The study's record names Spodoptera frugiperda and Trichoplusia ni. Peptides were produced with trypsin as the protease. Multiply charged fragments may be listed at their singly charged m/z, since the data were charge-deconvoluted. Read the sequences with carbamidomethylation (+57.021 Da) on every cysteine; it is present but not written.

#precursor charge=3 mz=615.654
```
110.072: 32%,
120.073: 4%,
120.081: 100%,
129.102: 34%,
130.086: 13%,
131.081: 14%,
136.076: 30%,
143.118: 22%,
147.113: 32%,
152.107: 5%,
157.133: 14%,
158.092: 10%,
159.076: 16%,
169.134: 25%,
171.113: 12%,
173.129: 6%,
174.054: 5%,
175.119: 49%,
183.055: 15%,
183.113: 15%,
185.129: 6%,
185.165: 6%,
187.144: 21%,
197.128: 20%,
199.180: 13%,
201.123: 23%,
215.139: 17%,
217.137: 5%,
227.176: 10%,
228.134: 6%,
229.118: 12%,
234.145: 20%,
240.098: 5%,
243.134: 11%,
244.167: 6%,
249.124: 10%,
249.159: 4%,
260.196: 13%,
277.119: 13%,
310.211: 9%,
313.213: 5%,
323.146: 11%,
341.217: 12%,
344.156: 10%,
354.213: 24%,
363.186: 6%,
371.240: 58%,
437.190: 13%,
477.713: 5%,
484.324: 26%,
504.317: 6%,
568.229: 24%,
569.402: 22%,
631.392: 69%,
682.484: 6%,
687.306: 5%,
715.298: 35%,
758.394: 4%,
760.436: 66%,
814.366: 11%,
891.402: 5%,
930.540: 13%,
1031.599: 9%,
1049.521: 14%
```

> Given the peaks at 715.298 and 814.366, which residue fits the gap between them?
The two peaks differ by 99.068; this matches valine (V), residue mass 99.068.

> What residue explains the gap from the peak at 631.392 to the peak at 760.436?
Difference 129.044, in line with glutamate (E) (residue mass 129.043).

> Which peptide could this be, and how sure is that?
NAHNMFVTGLEFLPVR
How sure: firm

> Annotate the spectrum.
{"120.081": "Imm-F", "631.392": "y(5)", "760.436": "y(6)", "371.240": "y(3)", "175.119": "y(1)", "715.298": "b(6)", "110.072": "Imm-H", "484.324": "y(4)", "169.134": "internal-PV-CO", "354.213": "y(3)-NH3", "568.229": "b(5)", "201.123": "internal-VT", "143.118": "internal-GL-CO", "197.128": "internal-PV", "215.139": "internal-LE-CO", "159.076": "internal-TG", "183.113": "internal-VT-H2O", "131.081": "internal-TG-CO", "277.119": "internal-EF", "437.190": "b(4)", "930.540": "y(8)", "171.113": "internal-GL", "814.366": "b(7)", "243.134": "internal-LE", "323.146": "b(3)", "158.092": "a(2)", "249.124": "internal-EF-CO", "310.211": "internal-LPV", "173.129": "internal-VT-CO", "687.306": "a(6)", "477.713": "b(9)-H2O++"}

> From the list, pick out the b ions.
b3, b4, b5, b6 and b7.